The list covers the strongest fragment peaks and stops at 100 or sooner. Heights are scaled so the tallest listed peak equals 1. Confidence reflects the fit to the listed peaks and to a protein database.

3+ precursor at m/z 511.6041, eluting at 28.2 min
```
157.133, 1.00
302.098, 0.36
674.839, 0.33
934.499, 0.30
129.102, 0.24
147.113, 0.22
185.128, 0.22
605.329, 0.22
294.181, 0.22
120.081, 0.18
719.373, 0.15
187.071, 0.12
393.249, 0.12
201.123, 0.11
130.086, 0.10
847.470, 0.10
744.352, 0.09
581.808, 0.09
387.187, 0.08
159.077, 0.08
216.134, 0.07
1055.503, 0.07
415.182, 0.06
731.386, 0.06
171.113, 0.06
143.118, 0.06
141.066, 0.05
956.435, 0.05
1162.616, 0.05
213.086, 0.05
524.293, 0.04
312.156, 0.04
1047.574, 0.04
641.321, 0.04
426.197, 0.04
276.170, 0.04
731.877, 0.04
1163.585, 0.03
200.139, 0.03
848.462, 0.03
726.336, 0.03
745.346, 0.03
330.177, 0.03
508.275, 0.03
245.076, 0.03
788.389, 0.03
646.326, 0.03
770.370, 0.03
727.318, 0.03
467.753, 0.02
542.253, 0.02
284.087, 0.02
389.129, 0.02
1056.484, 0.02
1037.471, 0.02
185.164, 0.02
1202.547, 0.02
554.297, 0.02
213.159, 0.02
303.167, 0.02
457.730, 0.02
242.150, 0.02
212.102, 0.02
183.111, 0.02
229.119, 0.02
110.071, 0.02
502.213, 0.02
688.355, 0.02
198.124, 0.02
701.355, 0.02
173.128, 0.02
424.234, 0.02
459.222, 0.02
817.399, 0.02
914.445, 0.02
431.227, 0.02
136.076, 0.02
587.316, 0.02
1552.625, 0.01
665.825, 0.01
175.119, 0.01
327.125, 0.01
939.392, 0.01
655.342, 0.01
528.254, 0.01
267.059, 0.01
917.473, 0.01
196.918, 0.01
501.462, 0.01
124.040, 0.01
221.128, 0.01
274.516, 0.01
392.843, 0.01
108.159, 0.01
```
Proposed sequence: ALGEDISKNPDVFK (confidence 99%)
Calculated monoisotopic mass: 1531.7882 Da; Precursor mass error: +1.5 ppm; Bond coverage: 13 of 13; Source protein: Cna protein B-type domain protein (HMP0721_0591, E6MF08); Position in protein: 71-84; Species: Pseudoramibacter alactolyticus; Neutral mass: 1531.790 Da
Annotated peaks: {"120.081": "Imm-F", "129.102": "y1-18", "130.086": "y1-17", "143.118": "int LG-28", "147.113": "y1", "157.133": "a2", "159.077": "int GE-28", "171.113": "int LG", "173.128": "int IS-28", "183.111": "int IS-18", "185.128": "b2", "187.071": "int GE", "198.124": "int SK-18", "201.123": "int IS", "212.102": "int NP", "213.086": "int PD", "216.134": "int SK", "229.119": "int DI", "242.150": "b3", "245.076": "int ED", "276.170": "y2-18", "284.087": "int GED-18", "294.181": "y2", "302.098": "int GED", "303.167": "y5^2", "312.156": "int PDV", "330.177": "int SKN", "393.249": "y3", "415.182": "int LGED", "424.234": "y7^2", "426.197": "int NPDV", "459.222": "int PDVF", "467.753": "y8^2", "508.275": "y4", "524.293": "y9^2", "581.808": "y10^2", "587.316": "y5-18", "605.329": "y5", "646.326": "y11^2", "674.839": "y12^2", "701.355": "y6-18", "719.373": "y6", "731.386": "y13^2", "847.470": "y7", "917.473": "y8-17", "934.499": "y8", "1047.574": "y9", "1162.616": "y10"}

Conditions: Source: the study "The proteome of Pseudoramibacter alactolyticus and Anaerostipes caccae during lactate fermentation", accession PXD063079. Organisms in this study: Anaerostipes caccae and Pseudoramibacter alactolyticus. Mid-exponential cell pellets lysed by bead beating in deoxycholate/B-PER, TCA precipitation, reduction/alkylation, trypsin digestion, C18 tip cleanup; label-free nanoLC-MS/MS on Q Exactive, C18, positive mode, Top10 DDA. The sample: material: cells; time: mid-exponential phase. The digesting enzyme was trypsin. Acquisition details: instrument Q Exactive, fragmentation HCD.